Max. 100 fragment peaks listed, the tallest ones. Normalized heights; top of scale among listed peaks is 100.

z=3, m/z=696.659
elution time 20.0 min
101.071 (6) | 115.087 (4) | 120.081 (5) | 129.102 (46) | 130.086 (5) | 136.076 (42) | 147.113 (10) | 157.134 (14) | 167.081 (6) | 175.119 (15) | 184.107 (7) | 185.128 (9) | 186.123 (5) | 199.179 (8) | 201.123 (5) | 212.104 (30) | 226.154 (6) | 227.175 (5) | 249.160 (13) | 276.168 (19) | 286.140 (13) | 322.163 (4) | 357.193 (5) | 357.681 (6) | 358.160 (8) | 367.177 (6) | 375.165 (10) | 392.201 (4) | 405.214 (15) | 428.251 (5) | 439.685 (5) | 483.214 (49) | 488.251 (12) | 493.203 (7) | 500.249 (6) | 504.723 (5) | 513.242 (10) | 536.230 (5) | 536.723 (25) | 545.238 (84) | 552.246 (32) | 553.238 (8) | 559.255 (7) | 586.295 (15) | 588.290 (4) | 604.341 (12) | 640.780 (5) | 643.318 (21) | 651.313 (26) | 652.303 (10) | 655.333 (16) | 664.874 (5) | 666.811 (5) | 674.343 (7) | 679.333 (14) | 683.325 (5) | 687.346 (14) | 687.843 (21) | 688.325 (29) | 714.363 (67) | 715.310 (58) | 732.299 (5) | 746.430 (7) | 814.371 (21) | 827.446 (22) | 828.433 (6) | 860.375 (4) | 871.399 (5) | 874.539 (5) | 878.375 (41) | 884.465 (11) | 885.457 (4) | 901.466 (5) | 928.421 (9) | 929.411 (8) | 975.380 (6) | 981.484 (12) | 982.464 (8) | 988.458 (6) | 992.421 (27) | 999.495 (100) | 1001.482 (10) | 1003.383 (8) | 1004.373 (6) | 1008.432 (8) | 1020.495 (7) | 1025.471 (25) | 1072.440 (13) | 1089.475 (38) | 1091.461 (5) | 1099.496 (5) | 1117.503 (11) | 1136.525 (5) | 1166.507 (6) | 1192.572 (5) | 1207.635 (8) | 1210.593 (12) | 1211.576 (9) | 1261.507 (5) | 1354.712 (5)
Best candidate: KPMTQGALGDPNYYM[Oxidation]ETR (prob. 0.99)
Elemental formula: C89H138N24O30S2
Calculated mass: 2086.9452 Da
Backbone bonds with an ion: 15 of 17
Organism: Methanococcus maripaludis
Measured neutral mass: 2086.955 Da
Fragment ions:
175.119  y1 +R
276.168  y2 +T
405.214  y3 +E
552.246  y4 +M[Oxidation]
715.310  y5 +Y
358.160  y5²⁺
878.375  y6 +Y
439.685  y6²⁺
992.421  y7 +N
1089.475  y8 +P
545.238  y8²⁺
1261.507  y10 +GD
226.154  b2 +KP
357.193  b3 +M
586.295  b5 +TQ
643.318  b6 +G
322.163  b6²⁺
714.363  b7 +A
357.681  b7²⁺
827.446  b8 +L
884.465  b9 +G
999.495  b10 +D
500.249  b10²⁺
1210.593  b12 +PN
651.313  y5-CH4SO
814.371  y6-CH4SO
860.375  y6-H2O
928.421  y7-CH4SO
975.380  y7-NH3
1025.471  y8-CH4SO
1072.440  y8-NH3
513.242  y8-CH4SO²⁺
536.230  y8-H2O²⁺
536.723  y8-NH3²⁺
981.484  b10-H2O
982.464  b10-NH3
1192.572  b12-H2O
157.134  internal-AL-CO
184.107  internal-PN-CO
185.128  internal-AL
212.104  internal-PN
286.140  internal-LGD
375.165  internal-PNY
101.071  imm(Q)
136.076  imm(Y)

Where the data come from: The study covers Nitratidesulfovibrio vulgaris str. Hildenborough and Methanococcus maripaludis S2. Conditions of this sample: treatment: monoculture; material: whole cells; medium: CCMA medium, anaerobic, 37 °C; time: stationary phase. Cleavage enzyme: trypsin. Precursors were fragmented using HCD; instrument: Orbitrap Exploris 480.